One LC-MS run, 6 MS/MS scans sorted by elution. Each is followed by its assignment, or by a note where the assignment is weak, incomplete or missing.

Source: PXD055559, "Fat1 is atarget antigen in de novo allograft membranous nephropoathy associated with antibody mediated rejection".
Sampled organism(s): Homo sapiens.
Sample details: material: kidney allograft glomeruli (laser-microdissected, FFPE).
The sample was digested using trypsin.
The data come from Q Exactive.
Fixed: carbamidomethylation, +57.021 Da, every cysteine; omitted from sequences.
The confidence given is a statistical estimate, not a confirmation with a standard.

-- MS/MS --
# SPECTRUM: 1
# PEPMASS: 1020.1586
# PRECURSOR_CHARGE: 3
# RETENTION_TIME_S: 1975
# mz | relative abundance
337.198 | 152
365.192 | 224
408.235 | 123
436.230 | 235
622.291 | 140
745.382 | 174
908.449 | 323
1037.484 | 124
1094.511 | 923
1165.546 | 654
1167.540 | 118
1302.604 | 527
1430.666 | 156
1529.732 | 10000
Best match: no peptide assigned

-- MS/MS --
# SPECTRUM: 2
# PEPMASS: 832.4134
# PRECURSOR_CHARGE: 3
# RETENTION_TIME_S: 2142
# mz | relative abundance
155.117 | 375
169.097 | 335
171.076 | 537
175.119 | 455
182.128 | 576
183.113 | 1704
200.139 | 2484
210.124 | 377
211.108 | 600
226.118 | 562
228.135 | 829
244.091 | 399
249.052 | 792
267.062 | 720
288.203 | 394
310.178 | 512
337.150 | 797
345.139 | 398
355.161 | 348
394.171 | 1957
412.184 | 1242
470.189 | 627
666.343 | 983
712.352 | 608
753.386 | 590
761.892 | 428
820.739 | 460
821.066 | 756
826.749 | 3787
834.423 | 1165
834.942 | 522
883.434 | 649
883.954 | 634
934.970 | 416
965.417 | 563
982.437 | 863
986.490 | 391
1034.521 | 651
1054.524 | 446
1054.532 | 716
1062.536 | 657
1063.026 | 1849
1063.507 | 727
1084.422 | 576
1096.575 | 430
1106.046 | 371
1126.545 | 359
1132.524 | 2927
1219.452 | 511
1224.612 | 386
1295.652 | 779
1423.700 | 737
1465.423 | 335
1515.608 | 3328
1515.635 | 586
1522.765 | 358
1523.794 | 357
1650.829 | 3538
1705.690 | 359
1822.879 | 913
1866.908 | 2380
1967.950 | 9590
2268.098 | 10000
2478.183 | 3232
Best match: QVGSGVTTDQVQAEAK(+14.02)ESGPTTYK
Match confidence: possible, 60%
Competing matches: QVGSGVTTDQVQAE(+14.02)AKESGPTTYK (unlikely, 15%); QVGSGVTTDQVQAEAKE(+14.02)SGPTTYK (unlikely, 15%)
Fragment annotation, assuming the first:
a2 200.139
b2-H2O 210.124
b2-NH3 211.108
b2 228.135
int. DQ 244.091
y2 310.178
int. TDQ 345.139
b4-NH3 355.161
b5-NH3 412.184
y6 666.343
y13++ 712.352
y7 753.386
y14++ 761.892
prec-NH3+++ 826.749
y16++ 883.434
b19-H2O++ 934.970
b11-H2O 1054.524
y20++ 1062.536
y21++ 1106.046
y11 1224.612
y12 1295.652
y13 1423.700
y14 1522.765
y15 1650.829
y17 1866.908
y18 1967.950
y22 2268.098

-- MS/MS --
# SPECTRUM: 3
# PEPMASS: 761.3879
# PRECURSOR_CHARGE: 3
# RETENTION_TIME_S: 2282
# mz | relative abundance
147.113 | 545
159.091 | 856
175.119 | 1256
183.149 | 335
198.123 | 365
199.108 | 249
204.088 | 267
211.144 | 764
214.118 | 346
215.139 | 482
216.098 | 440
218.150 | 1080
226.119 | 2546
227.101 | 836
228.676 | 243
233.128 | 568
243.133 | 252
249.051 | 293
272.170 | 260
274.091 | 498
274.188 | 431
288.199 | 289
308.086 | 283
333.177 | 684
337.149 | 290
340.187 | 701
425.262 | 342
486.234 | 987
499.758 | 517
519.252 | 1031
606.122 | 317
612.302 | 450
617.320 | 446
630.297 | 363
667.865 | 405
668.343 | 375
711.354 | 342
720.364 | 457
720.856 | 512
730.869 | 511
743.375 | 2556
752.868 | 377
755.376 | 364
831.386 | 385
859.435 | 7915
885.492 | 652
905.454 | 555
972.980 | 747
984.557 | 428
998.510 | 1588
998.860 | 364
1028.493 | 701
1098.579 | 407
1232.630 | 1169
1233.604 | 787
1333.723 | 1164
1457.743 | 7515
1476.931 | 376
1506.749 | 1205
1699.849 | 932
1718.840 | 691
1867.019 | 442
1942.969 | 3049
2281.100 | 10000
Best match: LPEPQPYPGAPHHSSYVHLR
Match confidence: confident, 99%
Fragment annotation:
y1 175.119
a2 183.149
int. PQ-CO 198.123
int. PE-CO 199.108
b2 211.144
int. PQ 226.119
int. PE 227.101
y2 288.199
b3 340.187
y3 425.262
int. PQPY 486.234
y8++ 499.758
b13++ 711.354
y13-H2O++ 720.364
y13-NH3++ 720.856
prec-H2O+++ 755.376
y15++ 859.435
y8 998.510
y10 1232.630
y13 1457.743
y15-H2O 1699.849
y17 1942.969

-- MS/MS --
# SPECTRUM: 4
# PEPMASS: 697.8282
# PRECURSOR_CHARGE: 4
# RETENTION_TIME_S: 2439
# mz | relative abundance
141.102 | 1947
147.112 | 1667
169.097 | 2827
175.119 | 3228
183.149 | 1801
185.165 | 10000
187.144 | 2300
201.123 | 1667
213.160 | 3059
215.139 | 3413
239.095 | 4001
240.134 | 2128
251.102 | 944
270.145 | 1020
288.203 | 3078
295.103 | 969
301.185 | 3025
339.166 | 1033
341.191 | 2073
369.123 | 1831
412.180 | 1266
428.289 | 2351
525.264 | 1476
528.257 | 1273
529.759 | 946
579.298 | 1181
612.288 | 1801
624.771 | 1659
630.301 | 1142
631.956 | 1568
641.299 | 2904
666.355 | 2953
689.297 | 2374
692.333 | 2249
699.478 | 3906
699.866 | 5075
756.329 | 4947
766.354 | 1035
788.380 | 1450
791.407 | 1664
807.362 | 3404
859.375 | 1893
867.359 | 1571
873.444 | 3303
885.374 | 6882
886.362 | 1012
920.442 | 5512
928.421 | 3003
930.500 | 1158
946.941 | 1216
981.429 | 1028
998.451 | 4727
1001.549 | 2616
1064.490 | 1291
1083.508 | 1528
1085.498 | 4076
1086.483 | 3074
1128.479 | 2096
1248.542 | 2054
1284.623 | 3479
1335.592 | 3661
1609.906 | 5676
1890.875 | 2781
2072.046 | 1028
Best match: VIATDKDEGPNAEISYSIEDGNEHGK
Match confidence: probable, 90%
Fragment annotation:
y1 147.112
a2 185.165
b2 213.160
y3 341.191
int. PNAE 412.180
int. PNAEI 525.264
y11++ 624.771
y6 641.299
y7 756.329
y24+++ 859.375
y8-H2O 867.359
y8 885.374
y9-NH3 981.429
y9 998.451
y10 1085.498
y11 1248.542
y12 1335.592

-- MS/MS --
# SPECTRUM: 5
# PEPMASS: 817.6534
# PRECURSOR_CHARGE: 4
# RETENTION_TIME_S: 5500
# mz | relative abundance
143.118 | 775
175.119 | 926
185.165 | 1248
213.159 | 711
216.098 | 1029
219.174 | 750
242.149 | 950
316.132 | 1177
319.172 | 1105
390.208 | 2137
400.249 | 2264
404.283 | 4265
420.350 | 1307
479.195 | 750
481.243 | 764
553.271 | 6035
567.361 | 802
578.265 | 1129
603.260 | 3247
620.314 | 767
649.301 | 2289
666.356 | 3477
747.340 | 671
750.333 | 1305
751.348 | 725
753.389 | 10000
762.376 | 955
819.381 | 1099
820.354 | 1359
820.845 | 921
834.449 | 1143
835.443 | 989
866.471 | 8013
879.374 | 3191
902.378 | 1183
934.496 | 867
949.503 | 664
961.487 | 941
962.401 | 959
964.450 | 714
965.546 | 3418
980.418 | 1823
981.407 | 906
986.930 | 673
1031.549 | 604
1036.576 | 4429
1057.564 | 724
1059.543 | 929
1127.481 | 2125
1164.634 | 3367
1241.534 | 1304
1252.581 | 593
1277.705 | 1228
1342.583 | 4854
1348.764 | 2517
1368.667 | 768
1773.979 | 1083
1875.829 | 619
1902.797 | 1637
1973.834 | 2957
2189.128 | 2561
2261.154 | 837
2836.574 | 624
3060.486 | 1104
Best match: M(+15.99)TQIMFETFNVPAMYVAIQAVLSLYASGR
Match confidence: likely, 80%
Competing matches: MTQIM(+15.99)FETFNVPAMYVAIQAVLSLYASGR (unlikely, 10%)
Fragment annotation, assuming the first:
y1 175.119
int. VL-CO 185.165
int. VL 213.159
int. ASG 216.098
int. QI 242.149
y3 319.172
y4 390.208
y5 553.271
b5-H2O 603.260
y6 666.356
b6-H2O 750.333
y7 753.389
y8 866.471
b7-H2O 879.374
y9 965.546
b8-H2O 980.418
b8-NH3 981.407
y10 1036.576
b9-H2O 1127.481
y11 1164.634
b10-H2O 1241.534
y13 1348.764

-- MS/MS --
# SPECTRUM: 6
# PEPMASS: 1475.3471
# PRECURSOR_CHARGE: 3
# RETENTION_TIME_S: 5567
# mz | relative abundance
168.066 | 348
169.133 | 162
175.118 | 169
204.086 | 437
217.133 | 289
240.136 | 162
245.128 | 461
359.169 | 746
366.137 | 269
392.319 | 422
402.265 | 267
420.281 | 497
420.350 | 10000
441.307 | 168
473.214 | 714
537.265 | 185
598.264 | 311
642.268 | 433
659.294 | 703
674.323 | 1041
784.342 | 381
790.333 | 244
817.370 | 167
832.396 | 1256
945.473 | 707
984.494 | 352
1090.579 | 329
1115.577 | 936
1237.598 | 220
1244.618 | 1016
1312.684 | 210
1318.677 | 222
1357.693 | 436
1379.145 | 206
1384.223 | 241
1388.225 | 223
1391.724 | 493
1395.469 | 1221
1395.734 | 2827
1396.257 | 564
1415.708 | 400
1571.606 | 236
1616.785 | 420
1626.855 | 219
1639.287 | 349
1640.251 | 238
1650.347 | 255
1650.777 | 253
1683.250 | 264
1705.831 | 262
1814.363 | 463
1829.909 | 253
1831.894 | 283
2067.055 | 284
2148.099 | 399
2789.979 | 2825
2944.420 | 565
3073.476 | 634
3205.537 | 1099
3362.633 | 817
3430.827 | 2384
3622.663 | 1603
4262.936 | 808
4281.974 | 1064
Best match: AAPFNNWMESAMEDLQDM(+15.99)FIVHTIEEIEGLISAHDQFK isolated at M+1
Match confidence: possible, 50%
Competing matches: AAPFNNWMESAM(+15.99)EDLQDMFIVHTIEEIEGLISAHDQFK isolated at M+1 (unlikely, 10%); AAPFNNWM(+15.99)ESAMEDLQDMFIVHTIEEIEGLISAHDQFK isolated at M+1 (unlikely, 5%); AAPFN(+0.98)NWMESAMEDLQDM(+15.99)FIVHTIEEIEGLISAHDQFK (unlikely, 5%); anything else (unlikely, 30%)
Fragment annotation, assuming the first:
b3 240.136
int. PFN 359.169
int. PFNN 473.214
y4 537.265
b6-NH3 598.264
int. PFNNW 659.294
y5 674.323
b7-NH3 784.342
int. PFNNWM 790.333
y7 832.396
y8 945.473
y10 1115.577
y11 1244.618
y12 1357.693
b29++ 1683.250
y16 1829.909
y25 2944.420
y26 3073.476
y29 3362.633
y31 3622.663
y36-H2O 4262.936